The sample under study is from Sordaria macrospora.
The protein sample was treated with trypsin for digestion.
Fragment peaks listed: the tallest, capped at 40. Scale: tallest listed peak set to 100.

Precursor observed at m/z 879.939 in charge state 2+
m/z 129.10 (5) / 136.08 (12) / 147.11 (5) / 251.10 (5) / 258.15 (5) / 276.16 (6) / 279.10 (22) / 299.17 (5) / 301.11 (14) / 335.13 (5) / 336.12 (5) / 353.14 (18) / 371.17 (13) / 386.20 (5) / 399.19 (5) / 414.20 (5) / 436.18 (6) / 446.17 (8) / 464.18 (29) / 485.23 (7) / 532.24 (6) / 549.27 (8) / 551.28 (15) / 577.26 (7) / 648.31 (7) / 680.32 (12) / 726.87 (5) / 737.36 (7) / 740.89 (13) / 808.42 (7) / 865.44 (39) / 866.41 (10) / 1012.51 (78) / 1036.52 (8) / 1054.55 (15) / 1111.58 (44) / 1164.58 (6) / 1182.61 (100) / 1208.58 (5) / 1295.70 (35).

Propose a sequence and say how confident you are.
* YDGQIAVFGKEFQEK [near certain, 99%]

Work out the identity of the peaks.
129.10: y1-H2O | 136.08: imm(Y) | 147.11: y1 | 251.10: a2 | 258.15: y2-H2O | 276.16: y2 | 279.10: b2 | 299.17: int GQI | 301.11: int DGQ | 336.12: b3 | 386.20: y3-H2O | 414.20: int DGQI | 436.18: a4 | 446.17: b4-H2O | 464.18: b4 | 549.27: a5 | 551.28: y4 | 577.26: b5 | 680.32: y5 | 740.89: y13^2+ | 808.42: y6 | 865.44: y7 | 1012.51: y8 | 1111.58: y9 | 1182.61: y10 | 1295.70: y11

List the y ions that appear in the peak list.
y1, y2, y4, y5, y6, y7, y8, y9, y10, y11 and y13.